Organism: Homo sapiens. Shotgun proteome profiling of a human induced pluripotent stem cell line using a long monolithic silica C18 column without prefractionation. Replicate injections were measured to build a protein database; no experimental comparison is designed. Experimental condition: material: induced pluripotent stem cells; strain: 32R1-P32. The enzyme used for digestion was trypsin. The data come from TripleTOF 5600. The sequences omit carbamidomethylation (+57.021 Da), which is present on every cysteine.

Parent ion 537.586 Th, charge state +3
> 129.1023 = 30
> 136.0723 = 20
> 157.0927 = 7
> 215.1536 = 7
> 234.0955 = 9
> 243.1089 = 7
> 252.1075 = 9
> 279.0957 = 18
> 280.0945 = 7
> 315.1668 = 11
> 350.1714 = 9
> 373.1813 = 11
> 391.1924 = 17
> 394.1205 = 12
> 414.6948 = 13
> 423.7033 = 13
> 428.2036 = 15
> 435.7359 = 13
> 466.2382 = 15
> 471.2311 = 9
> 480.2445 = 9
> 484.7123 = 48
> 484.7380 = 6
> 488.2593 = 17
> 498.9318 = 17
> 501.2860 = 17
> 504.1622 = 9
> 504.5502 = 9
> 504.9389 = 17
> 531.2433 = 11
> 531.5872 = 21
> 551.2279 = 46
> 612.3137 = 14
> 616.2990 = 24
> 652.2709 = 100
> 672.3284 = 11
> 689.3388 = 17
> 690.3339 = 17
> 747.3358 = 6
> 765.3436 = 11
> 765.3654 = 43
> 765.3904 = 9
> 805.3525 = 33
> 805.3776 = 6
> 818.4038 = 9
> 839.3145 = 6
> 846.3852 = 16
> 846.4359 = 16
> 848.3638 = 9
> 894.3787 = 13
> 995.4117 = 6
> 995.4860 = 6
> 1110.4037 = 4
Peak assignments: 391.19 y3 | 551.23 y4 | 652.27 y5 | 765.37 y6 | 373.18 b3 | 501.29 b4 | 616.30 b5 | 846.39 b7 | 423.70 b7^2 | 480.24 b8^2 | 747.34 y6-H2O | 350.17 b6-H2O^2 | 414.69 b7-H2O^2 | 471.23 b8-H2O^2 | 818.40 a7 | 531.59 parent-H2O^3
Ranked matches:
#1 RTDKDTEITCSER (99%)
Modifications: only the fixed ones
Calculated mass: 1609.7366 Da
Cleavages seen: 7 of 12
Source protein: Epithelial cell adhesion molecule (EPCAM, P16422)
Protein positions: 126-138
Order not fixed by the main ion series: R1-D3, T6-E7, S11-R13